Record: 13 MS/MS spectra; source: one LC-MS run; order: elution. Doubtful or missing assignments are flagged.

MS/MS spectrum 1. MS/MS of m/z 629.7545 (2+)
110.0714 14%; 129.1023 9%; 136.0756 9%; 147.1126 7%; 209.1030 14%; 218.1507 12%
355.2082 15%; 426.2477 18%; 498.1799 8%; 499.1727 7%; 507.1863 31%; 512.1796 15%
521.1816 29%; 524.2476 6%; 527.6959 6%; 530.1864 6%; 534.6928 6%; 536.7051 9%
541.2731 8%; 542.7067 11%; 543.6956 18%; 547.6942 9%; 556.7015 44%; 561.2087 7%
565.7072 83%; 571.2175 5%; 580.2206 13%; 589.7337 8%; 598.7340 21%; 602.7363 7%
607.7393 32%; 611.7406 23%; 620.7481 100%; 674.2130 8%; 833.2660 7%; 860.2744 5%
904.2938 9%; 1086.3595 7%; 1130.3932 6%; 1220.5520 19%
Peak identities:
* 147.1126 = y(1) +K
* 218.1507 = y(2) +A
* 355.2082 = y(3) +H
* 426.2477 = y(4) +A
* 541.2731 = y(5) +D
* 536.7051 = y(9)++
* 580.2206 = y(10)++ +S
* 833.2660 = b(7)
* 904.2938 = b(8) +A
* 521.1816 = b(9)++ +H
* 556.7015 = b(10)++ +A
* 129.1023 = y(1)-H2O
* 524.2476 = y(5)-NH3
* 527.6959 = y(9)-H2O++
* 571.2175 = y(10)-H2O++
* 512.1796 = b(9)-H2O++
* 547.6942 = b(10)-H2O++
* 620.7481 = prec-H2O++
* 209.1030 = int(AH)
* 110.0714 = imm. H
* 136.0756 = imm. Y
Interpretation: VSYNTDDAHAK and a calcium ion in place of two protons (+37.947 Da), position not fixed by the fragments (prob. 90%)
Protein: Oligopeptide ABC transporter (Binding lipoprotein) (BATR1942_03350, A0ABM5LUU7) | Protein positions: 393-403

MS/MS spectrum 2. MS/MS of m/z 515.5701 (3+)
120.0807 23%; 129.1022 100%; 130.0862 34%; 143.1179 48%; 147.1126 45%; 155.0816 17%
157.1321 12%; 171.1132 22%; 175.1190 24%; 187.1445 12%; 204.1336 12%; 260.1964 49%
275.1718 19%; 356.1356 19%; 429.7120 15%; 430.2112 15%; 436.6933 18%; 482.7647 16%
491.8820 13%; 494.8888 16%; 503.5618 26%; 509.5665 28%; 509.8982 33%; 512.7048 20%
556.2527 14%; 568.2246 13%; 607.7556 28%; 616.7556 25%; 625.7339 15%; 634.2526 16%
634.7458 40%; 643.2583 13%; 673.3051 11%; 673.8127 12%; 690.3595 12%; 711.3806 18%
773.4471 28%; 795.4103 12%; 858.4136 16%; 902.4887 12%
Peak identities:
* 147.1126 = y(1) +K
* 260.1964 = y(2) +L
* 436.6933 = y(7)++
* 616.7556 = y(11)++
* 673.3051 = b(7)
* 643.2583 = b(12)++
* 129.1022 = y(1)-H2O
* 130.0862 = y(1)-NH3
* 607.7556 = y(11)-H2O++
* 634.2526 = b(12)-H2O++
* 634.7458 = b(12)-NH3++
* 509.5665 = prec-H2O+++
* 509.8982 = prec-NH3+++
Interpretation: QAIGSTDAMKEDLK with a calcium ion in place of two protons (+37.947 Da); the site is not settled (prob. 40%)

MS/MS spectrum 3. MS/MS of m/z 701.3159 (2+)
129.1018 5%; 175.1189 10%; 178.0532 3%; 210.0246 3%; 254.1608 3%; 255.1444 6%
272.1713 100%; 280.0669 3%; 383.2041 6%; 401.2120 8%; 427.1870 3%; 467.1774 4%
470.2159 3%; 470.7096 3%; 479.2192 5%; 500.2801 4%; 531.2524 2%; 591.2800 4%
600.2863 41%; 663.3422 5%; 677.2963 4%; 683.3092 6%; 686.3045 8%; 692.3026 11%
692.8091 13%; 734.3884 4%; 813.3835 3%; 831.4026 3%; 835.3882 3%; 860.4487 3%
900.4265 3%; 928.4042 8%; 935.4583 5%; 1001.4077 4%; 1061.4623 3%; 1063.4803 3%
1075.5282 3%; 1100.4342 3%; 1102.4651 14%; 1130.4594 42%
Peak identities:
* 175.1189 = y(1) +R
* 272.1713 = y(2) +P
* 401.2120 = y(3) +E
* 500.2801 = y(4) +V
* 663.3422 = y(5) +Y
* 734.3884 = y(6) +A
* 935.4583 = y(8) +SN
* 467.1774 = b(4)
* 1001.4077 = b(9)
* 1130.4594 = b(10) +E
* 254.1608 = y(2)-H2O
* 255.1444 = y(2)-NH3
* 383.2041 = y(3)-H2O
* 831.4026 = y(7)-NH3
* 1102.4651 = a(10)
* 692.3026 = prec-H2O++
* 692.8091 = prec-NH3++
Interpretation: SDIESNAYVEPR with a sodium ion in place of a proton (+21.982 Da) (unlocalised) (prob. 90%)
Protein: Spore peptidoglycan hydrolase (BATR1942_18690, A0ABN3ZFU9) | Protein positions: 96-107

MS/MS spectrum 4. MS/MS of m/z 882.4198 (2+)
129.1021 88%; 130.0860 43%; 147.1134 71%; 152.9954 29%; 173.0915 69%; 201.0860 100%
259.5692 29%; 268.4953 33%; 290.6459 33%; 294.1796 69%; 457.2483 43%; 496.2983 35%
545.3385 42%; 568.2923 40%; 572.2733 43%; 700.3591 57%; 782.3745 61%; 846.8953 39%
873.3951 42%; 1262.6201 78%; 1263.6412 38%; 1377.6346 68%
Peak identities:
* 147.1134 = y(1) +K
* 294.1796 = y(2) +F
* 457.2483 = y(3) +Y
* 572.2733 = y(4) +D
* 700.3591 = y(5) +K
* 1262.6201 = y(10)
* 201.0860 = b(2) +AE
* 129.1021 = y(1)-H2O
* 130.0860 = y(1)-NH3
* 173.0915 = a(2)
* 873.3951 = prec-NH3++
Interpretation: AEGQDTNTFVKDYFK as its M+1 isotope (prob. 98%)
Modified residues: none | Theoretical neutral mass: 1761.8210 Da | Bond coverage: 7 of 14 | Protein: Oxidoreductase (BATR1942_14520, A0ABM5M0Z2) | Protein positions: 202-216

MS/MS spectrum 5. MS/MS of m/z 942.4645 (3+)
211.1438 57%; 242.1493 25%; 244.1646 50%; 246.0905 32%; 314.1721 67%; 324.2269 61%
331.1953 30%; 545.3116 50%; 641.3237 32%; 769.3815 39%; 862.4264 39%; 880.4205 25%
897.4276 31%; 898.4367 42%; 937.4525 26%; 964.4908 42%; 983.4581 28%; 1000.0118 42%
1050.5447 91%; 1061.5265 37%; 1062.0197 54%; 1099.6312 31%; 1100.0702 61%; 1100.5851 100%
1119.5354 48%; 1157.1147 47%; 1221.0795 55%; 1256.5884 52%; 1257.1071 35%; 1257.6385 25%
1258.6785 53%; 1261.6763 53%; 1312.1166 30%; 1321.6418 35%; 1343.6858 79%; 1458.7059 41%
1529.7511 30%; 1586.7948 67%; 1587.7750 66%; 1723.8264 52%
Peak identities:
* 244.1646 = y(2) +PK
* 331.1953 = y(3) +S
* 641.3237 = y(5) +FY
* 769.3815 = y(6) +Q
* 897.4276 = y(7) +Q
* 1343.6858 = y(11)
* 1458.7059 = y(12) +N[Deamidated]
* 1529.7511 = y(13) +A
* 1723.8264 = y(15) +HG
* 862.4264 = y(15)++
* 1061.5265 = y(19)++
* 1221.0795 = y(22)++ +GFD
* 1256.5884 = y(23)++ +A
* 314.1721 = b(3) +AIE
* 880.4205 = y(7)-NH3
* 1312.1166 = y(24)-H2O++
* 1062.0197 = y(19)++ M+1
Interpretation: AIEAGFDGVEIHGAN[Deamidated]GYLIQQFYSPK (prob. 90%)
Modified residues: deamidation on N15 | Theoretical neutral mass: 2824.3708 Da | Precursor mass error: +0.3 ppm | Bond coverage: 12 of 25 | Protein: NADH-dependent flavin oxidoreductase (BATR1942_10410, A0ABN3ZAP5) | Protein positions: 158-183

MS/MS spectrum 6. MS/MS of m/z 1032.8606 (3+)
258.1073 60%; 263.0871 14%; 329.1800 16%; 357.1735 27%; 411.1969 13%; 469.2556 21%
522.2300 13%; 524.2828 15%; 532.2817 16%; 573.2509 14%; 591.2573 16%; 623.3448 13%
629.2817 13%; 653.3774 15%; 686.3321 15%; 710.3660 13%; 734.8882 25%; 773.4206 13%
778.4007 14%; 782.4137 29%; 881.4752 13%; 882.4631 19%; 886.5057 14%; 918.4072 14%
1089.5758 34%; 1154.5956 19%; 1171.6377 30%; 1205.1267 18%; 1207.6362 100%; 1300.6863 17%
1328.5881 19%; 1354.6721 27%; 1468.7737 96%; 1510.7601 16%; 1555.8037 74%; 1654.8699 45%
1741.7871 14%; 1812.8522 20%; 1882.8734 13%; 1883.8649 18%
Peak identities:
* 532.2817 = y(4)
* 773.4206 = y(6) +QL
* 886.5057 = y(7) +I
* 1171.6377 = y(10) +GEV
* 1300.6863 = y(11) +E
* 1468.7737 = y(13) +PA
* 734.8882 = y(13)++
* 1555.8037 = y(14) +S
* 778.4007 = y(14)++
* 1654.8699 = y(15) +V
* 1089.5758 = y(21)++
* 263.0871 = b(2) +MM
* 918.4072 = b(9)
* 1328.5881 = b(14)
* 1154.5956 = y(10)-NH3
* 1354.6721 = y(12)-NH3
* 258.1073 = int(AEG)
* 357.1735 = int(GEGI)
* 411.1969 = int(PANGA)
* 524.2828 = int(PANGAI)
Interpretation: MMGEGIAVEPANGAIVSPAEGEVIQLFHTK as its M+1 isotope (prob. 90%)
Modified residues: none | Theoretical neutral mass: 3094.5467 Da | Bond coverage: 11 of 29 | Protein: Phosphotransferase system enzyme IIA component (BATR1942_08975, A0ABM5LXX6) | Protein positions: 43-72

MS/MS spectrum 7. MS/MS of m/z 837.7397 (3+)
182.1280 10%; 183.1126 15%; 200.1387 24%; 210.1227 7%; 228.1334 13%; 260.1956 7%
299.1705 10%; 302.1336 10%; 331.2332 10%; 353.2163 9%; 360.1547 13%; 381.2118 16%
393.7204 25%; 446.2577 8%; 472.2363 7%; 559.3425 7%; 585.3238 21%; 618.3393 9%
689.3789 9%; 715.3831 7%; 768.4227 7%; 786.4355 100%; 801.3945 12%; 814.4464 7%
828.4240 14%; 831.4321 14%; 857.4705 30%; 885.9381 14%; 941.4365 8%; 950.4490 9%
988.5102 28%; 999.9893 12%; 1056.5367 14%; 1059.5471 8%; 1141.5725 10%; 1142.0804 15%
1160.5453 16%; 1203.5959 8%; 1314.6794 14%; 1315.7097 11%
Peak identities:
* 260.1956 = y(2) +IK
* 618.3393 = y(6)
* 689.3789 = y(7) +A
* 786.4355 = y(8) +P
* 393.7204 = y(8)++
* 857.4705 = y(9) +A
* 988.5102 = y(10) +M
* 1059.5471 = y(11) +A
* 1203.5959 = y(13) +GS
* 302.1336 = b(3) +VSD
* 472.2363 = b(5) +LG
* 585.3238 = b(6) +I
* 801.3945 = b(8) +TD
* 1160.5453 = b(11) +PFD
* 768.4227 = y(8)-H2O
* 360.1547 = int(DPF)
Interpretation: VSDLGITDPFDM[Oxidation]GSAMAPAAADTIK as its M+1 isotope (prob. 90%)
Modified residues: oxidation on M12 | Theoretical neutral mass: 2509.1716 Da | Bond coverage: 13 of 24 | Protein: Stage V sporulation protein AD (BATR1942_09985, A0ABM5LYG5) | Protein positions: 190-214

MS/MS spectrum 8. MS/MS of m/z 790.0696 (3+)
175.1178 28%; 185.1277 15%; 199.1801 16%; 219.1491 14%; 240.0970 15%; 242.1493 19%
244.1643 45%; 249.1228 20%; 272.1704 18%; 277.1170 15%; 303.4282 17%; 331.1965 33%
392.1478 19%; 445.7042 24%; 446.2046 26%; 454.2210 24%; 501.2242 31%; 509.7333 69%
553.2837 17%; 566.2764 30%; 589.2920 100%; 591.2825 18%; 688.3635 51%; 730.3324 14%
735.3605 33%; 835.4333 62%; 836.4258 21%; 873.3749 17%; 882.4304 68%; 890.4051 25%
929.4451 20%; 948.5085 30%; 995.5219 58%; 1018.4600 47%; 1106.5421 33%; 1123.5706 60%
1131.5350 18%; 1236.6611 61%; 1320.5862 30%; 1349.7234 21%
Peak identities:
* 244.1643 = y(2) +PK
* 331.1965 = y(3) +S
* 735.3605 = y(6) +EQF
* 882.4304 = y(7) +F
* 995.5219 = y(8) +L
* 1123.5706 = y(9) +Q
* 1236.6611 = y(10) +I
* 1349.7234 = y(11) +I
* 591.2825 = b(5)
* 890.4051 = b(8) +NGQ
* 445.7042 = b(8)++
* 1018.4600 = b(9) +Q
* 509.7333 = b(9)++
* 1131.5350 = b(10) +I
* 566.2764 = b(10)++
* 589.2920 = y(5)-NH3
* 1106.5421 = y(9)-NH3
* 553.2837 = y(9)-H2O++
* 873.3749 = b(8)-NH3
* 501.2242 = b(9)-NH3++
* 242.1493 = int(QI)
* 249.1228 = int(FE-CO)
* 277.1170 = int(FE)
* 446.2046 = b(8)++ M+1
Interpretation: M[Oxidation]DKTVNGQQIIQLFEQFSPK as its M+1 isotope (prob. 99%)
Modified residues: oxidation on M1 | Theoretical neutral mass: 2366.1940 Da | Bond coverage: 10 of 19 | Protein: GTP cyclohydrolase 1 type 2 homolog (BATR1942_10895, A0ABM5LZ70) | Protein positions: 1-20

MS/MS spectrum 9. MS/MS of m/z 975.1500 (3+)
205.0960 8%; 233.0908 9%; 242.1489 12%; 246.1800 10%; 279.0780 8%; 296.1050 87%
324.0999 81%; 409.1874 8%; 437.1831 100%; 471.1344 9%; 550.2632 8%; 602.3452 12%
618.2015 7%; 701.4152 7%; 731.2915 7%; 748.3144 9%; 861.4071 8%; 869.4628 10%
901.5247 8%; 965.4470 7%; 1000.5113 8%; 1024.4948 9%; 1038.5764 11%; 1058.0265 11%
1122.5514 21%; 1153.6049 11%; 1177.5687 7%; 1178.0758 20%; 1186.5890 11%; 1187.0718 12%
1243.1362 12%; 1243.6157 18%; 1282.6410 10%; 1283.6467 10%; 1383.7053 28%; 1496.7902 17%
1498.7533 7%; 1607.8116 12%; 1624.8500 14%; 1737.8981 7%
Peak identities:
* 246.1800 = y(2) +VK
* 602.3452 = y(5) +NEL
* 701.4152 = y(6) +V
* 901.5247 = y(8) +SL
* 1038.5764 = y(9) +H
* 1153.6049 = y(10) +D
* 1282.6410 = y(11) +E
* 1383.7053 = y(12) +T
* 1496.7902 = y(13) +L
* 1624.8500 = y(14) +Q
* 1737.8981 = y(15) +I
* 869.4628 = y(15)++
* 1000.5113 = y(17)++ +DF
* 1058.0265 = y(18)++ +D
* 1122.5514 = y(19)++ +E
* 1186.5890 = y(20)++ +Q
* 1243.1362 = y(21)++ +L
* 324.0999 = b(2) +C[Carbamidomethyl]Y
* 437.1831 = b(3) +L
* 550.2632 = b(4) +L
* 1607.8116 = y(14)-NH3
* 1177.5687 = y(20)-H2O++
* 1178.0758 = y(20)-NH3++
* 296.1050 = a(2)
* 409.1874 = a(3)
* 242.1489 = int(LQ)
* 1283.6467 = y(11) M+1
Interpretation: C[Carbamidomethyl]YLLQEDDFIQLTEDHSLVNELVK as its M+2 isotope (prob. 95%)
Modified residues: carbamidomethylation on C1 | Theoretical neutral mass: 2920.4164 Da | Bond coverage: 17 of 23 | Protein: Phosphorylated protein phosphatase (BATR1942_05675, A0ABN3Z7X7) | Protein positions: 126-149

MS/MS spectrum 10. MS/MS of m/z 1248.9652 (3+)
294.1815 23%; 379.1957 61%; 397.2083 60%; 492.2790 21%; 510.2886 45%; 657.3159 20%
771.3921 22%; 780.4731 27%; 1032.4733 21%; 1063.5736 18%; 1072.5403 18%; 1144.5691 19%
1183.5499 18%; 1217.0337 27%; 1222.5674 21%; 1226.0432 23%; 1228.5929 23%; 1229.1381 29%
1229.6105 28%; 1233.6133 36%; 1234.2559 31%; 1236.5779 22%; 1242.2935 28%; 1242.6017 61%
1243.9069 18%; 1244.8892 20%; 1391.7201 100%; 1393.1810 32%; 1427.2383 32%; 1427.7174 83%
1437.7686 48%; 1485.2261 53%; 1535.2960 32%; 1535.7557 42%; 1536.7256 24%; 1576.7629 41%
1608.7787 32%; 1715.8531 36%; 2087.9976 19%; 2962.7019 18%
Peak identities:
* 294.1815 = y(2) +FK
* 1437.7686 = y(12)
* 1715.8531 = y(14) +YD
* 1072.5403 = y(18)++
* 1229.1381 = y(21)++ +ISL
* 1391.7201 = y(24)++ +PID
* 1427.2383 = y(25)++ +A
* 1535.2960 = y(27)++ +TD
* 1608.7787 = y(28)++ +M[Oxidation]
* 397.2083 = b(4)-H2O
* 510.2886 = b(5)-H2O
Interpretation: ELATIM[Oxidation]TDAPIDISLAELDYDGFNREQVISIFK as its M+1 isotope (prob. 90%)
Modified residues: oxidation on M6 | Theoretical neutral mass: 3742.8652 Da | Bond coverage: 9 of 32 | Protein: DNA polymerase I (polA, A0ABN3ZCW4) | Protein positions: 244-276

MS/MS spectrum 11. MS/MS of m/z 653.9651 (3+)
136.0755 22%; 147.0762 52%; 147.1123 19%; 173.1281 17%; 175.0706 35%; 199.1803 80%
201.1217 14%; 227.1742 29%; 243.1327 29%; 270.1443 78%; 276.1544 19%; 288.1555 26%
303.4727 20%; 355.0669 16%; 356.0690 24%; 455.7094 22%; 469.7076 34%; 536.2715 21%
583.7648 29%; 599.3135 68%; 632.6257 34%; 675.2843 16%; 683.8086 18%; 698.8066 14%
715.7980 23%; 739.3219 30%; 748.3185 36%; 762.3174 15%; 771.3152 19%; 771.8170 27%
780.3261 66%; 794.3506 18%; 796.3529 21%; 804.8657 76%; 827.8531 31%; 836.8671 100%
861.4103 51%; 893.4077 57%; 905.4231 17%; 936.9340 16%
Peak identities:
* 147.1123 = y(1) +K
* 276.1544 = y(2) +E
* 536.2715 = y(4) +LM[Oxidation]
* 794.3506 = y(6) +EE
* 715.7980 = y(12)++
* 780.3261 = y(13)++ +E
* 836.8671 = y(14)++ +I
* 893.4077 = y(15)++ +L
* 936.9340 = y(16)++ +S
* 175.0706 = b(2) +SS
* 288.1555 = b(3) +L
* 683.8086 = y(12)-CH4SO++
* 771.3152 = y(13)-H2O++
* 771.8170 = y(13)-NH3++
* 804.8657 = y(14)-CH4SO++
* 827.8531 = y(14)-H2O++
* 861.4103 = y(15)-CH4SO++
* 270.1443 = b(3)-H2O
* 147.0762 = a(2)
* 632.6257 = prec-CH4SO+++
* 173.1281 = int(SL-CO)
* 199.1803 = int(LI-CO)
* 201.1217 = int(SL)
* 227.1742 = int(LI)
* 243.1327 = int(IE)
Interpretation: SSLIEAVAELDEELM[Oxidation]EK + a calcium ion in place of two protons (+37.947 Da) (site open) (prob. 90%)
Protein: Elongation factor G (fusA, A0ABN3ZF15) | Protein positions: 212-228

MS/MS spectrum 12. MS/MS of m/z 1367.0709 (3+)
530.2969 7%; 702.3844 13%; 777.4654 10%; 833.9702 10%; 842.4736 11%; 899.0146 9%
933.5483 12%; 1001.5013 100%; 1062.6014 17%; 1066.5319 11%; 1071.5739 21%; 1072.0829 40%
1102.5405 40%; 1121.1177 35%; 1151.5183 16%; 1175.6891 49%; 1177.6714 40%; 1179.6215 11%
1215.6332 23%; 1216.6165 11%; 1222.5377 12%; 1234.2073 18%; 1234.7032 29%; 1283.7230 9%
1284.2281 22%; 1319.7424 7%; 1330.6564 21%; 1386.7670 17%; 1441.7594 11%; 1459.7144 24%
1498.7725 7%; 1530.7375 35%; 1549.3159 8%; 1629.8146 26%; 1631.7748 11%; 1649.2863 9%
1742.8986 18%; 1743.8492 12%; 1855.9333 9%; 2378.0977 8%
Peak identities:
* 530.2969 = y(4)
* 702.3844 = y(6) +TA
* 1001.5013 = y(9) +PSD
* 1102.5405 = y(10) +T
* 1215.6332 = y(11) +L
* 1330.6564 = y(12) +D
* 1459.7144 = y(13) +E
* 1530.7375 = y(14) +A
* 1629.8146 = y(15) +V
* 1742.8986 = y(16) +I
* 777.4654 = b(7)
* 933.5483 = b(9) +GV
* 1062.6014 = b(10) +E
* 1175.6891 = b(11) +I
* 1386.7670 = b(13) +PN
* 842.4736 = b(16)++ +PSL
* 899.0146 = b(17)++ +I
* 1071.5739 = b(20)++ +SEE
* 1121.1177 = b(21)++ +V
* 1177.6714 = b(22)++ +I
* 1234.2073 = b(23)++ +I
* 1283.7230 = b(24)++ +V
* 833.9702 = b(16)-NH3++
* 1072.0829 = b(20)++ M+1
* 1234.7032 = b(23)++ M+1
* 1284.2281 = b(24)++ M+1
Interpretation: RVTGHLLGVEIPNPSLISEEVIIVAEDLTPSDTAQLNR as its M+3 isotope (prob. 99%)
Modified residues: none | Theoretical neutral mass: 4095.1852 Da | Bond coverage: 19 of 37 | Protein: Phosphoenolpyruvate-protein phosphotransferase (BATR1942_04720, A0ABM5LVL8) | Protein positions: 136-173

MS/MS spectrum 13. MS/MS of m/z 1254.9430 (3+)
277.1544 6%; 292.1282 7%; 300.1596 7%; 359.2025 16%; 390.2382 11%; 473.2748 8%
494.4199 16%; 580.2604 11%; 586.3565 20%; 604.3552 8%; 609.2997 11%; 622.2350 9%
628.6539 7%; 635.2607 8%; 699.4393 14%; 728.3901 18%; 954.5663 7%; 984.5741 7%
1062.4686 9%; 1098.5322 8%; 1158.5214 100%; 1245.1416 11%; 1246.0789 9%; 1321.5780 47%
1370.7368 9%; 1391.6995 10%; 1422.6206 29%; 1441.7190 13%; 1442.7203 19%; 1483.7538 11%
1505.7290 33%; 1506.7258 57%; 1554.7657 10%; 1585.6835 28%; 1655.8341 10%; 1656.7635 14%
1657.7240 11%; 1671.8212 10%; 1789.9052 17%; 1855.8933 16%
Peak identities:
* 359.2025 = y(3) +SPR
* 609.2997 = y(5) +SY
* 1158.5214 = y(10)
* 1321.5780 = y(11) +Y
* 1422.6206 = y(12) +T
* 1585.6835 = y(13) +Y
* 1656.7635 = y(14) +A
* 277.1544 = b(2) +YL
* 390.2382 = b(3) +L
* 1370.7368 = b(11)
* 586.3565 = b(5)-H2O
* 699.4393 = b(6)-H2O
Interpretation: YLLLTIYLDYVTFDEEIAYTYPYSMASYSPR as its M+2 isotope (prob. 90%)
Modified residues: none | Theoretical neutral mass: 3759.7946 Da | Bond coverage: 10 of 30 | Protein: Spore coat protein GerQ (BATR1942_16855, A0ABM5M289) | Protein positions: 153-183

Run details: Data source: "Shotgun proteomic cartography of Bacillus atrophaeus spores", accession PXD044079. The sample is from Bacillus atrophaeus ATCC 9372. Recorded for this sample: strain: ATCC 9372; material: spores; extract: SDS-PAGE single band, trypsin digest. Digestion: trypsin. Instrument for these spectra: Q Exactive HF.